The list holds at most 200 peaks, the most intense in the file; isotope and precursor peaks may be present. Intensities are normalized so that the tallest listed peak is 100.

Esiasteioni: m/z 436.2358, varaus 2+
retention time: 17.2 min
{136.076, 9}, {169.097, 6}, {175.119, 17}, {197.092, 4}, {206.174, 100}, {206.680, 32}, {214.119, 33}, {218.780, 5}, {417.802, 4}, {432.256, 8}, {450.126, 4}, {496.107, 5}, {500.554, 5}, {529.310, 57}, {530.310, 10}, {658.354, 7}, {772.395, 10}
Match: VNEPSGLR, very high, 99%
PTMs: none | Formula: C36H62N12O13 | Monoisotopic mass: 870.4559 Da | Precursor mass error: +1.3 ppm | Bond coverage: 5 of 7 | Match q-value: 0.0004 | Source protein: Serine hydroxymethyltransferase (glyA, Q8U039) | Measured neutral mass: 870.457 Da | Order not shown by the fragments: S5-L7
Marked peaks: 529.31 (y(5)); 214.12 (b(2)); 175.12 (y(1)); 772.40 (y(7)); 530.31 (y(5) isotope); 432.26 (y(4)); 658.35 (y(6)); 197.09 (b(2)-NH3)

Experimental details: The sample material stems from Pyrococcus furiosus. Sample details: strain: HisOnly; material: His-tag affinity eluate from cell lysate; genotype: plasmid expressing 6xHis-tag only; treatment: pulldown bait: His-tag only (control); time: 12 hours growth; medium: half-strength SME with yeast extract, peptone, pyruvate; setting: 95 °C, anaerobic. The peptides result from digestion with trypsin. Instrument for these spectra: Q Exactive HF.